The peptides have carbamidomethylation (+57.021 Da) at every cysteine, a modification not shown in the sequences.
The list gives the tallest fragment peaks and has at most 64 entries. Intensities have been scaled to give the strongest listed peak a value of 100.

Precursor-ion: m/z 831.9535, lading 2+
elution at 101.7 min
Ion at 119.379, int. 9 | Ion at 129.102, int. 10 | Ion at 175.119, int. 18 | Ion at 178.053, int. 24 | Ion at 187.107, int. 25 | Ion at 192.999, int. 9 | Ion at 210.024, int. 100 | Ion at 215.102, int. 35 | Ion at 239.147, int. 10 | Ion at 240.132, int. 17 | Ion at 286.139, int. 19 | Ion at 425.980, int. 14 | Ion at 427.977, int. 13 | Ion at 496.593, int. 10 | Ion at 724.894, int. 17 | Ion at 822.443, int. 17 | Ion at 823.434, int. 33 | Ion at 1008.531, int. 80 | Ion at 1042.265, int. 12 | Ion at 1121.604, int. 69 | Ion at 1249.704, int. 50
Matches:
1) DVAQKLWEQYKVR, confident, 99%
Calculated mass: 1661.8889 Da
Mass error: +2.1 ppm
Share of listed intensity explained: 61%
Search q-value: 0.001
Neutral mass: 1661.892 Da
Residues whose order the peaks leave open: D1-V2, E8-V12
Identified fragments:
  175.12 y_1
  187.11 a_2
  215.10 b_2
  286.14 b_3
  724.89 y_11^2
  822.44 y_6
  823.43 parent-NH3^2
  1008.53 y_7
  1121.60 y_8
  1249.70 y_9

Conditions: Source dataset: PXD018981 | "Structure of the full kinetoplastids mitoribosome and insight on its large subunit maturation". The study's record names Leishmania tarentolae and Trypanosoma cruzi cruzi. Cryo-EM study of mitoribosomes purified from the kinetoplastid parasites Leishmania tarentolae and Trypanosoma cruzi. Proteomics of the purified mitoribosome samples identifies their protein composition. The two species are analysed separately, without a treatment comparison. Proteolysis: trypsin. These spectra were measured on Q Exactive.